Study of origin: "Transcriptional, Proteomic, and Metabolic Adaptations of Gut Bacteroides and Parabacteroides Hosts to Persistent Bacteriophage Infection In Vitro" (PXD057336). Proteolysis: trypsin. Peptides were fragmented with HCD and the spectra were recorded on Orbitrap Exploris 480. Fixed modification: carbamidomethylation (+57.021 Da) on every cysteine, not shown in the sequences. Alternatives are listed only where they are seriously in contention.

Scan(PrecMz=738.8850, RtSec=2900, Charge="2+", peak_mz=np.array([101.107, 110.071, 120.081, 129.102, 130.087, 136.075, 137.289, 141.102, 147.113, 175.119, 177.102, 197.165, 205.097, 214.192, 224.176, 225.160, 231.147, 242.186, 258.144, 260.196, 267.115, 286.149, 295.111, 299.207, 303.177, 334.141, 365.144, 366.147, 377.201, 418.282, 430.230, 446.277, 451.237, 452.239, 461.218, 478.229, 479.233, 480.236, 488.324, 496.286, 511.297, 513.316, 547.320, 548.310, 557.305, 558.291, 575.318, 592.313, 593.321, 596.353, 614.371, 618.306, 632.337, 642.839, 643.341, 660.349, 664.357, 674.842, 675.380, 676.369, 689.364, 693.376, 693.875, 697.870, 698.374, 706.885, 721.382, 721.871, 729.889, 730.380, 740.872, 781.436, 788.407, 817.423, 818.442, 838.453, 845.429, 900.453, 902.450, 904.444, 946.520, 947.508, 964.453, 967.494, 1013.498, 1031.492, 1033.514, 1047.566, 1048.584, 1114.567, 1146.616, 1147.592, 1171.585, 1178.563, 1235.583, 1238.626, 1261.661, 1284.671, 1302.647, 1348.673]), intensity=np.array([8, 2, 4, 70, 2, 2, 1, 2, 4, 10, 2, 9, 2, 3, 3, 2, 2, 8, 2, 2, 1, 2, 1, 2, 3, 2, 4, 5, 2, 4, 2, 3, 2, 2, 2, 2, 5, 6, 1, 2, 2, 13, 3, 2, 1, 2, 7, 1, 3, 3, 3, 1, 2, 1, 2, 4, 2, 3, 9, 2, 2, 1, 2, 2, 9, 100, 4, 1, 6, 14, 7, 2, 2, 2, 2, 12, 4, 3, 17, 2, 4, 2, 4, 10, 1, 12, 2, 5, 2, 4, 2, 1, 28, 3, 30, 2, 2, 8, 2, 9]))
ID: KIGFEGGQM[+15.9949]PLQR (leaning); or KIGFEGGQM[+15.9949]PIQR (doubtful)
Measured neutral mass: 1475.755 Da
Peak labels for the leading candidate: 175.12 y1; 303.18 y2; 513.32 y4; 660.35 y5; 788.41 y6; 845.43 y7; 902.45 y8; 1031.49 y9; 1178.56 y10; 1235.58 y11; 1348.67 y12; 674.84 y12²⁺; 242.19 b2; 299.21 b3; 446.28 b4; 575.32 b5; 632.34 b6; 689.36 b7; 817.42 b8; 964.45 b9; 1302.65 b12; 286.15 y2-NH3; 496.29 y4-NH3; 596.35 y5-CH4SO; 781.44 y7-CH4SO; 838.45 y8-CH4SO; 967.49 y9-CH4SO; 1114.57 y10-CH4SO; 1171.59 y11-CH4SO; 1284.67 y12-CH4SO; 642.84 y12-CH4SO²⁺; 224.18 b2-H2O; 225.16 b2-NH3; 557.31 b5-H2O; 558.29 b5-NH3; 900.45 b9-CH4SO; 101.11 a1; 214.19 a2; 418.28 a4; 547.32 a5; 706.89 p-CH4SO²⁺; 334.14 int. GFE; 120.08 immonium F; 643.34 y12-CH4SO²⁺ M+1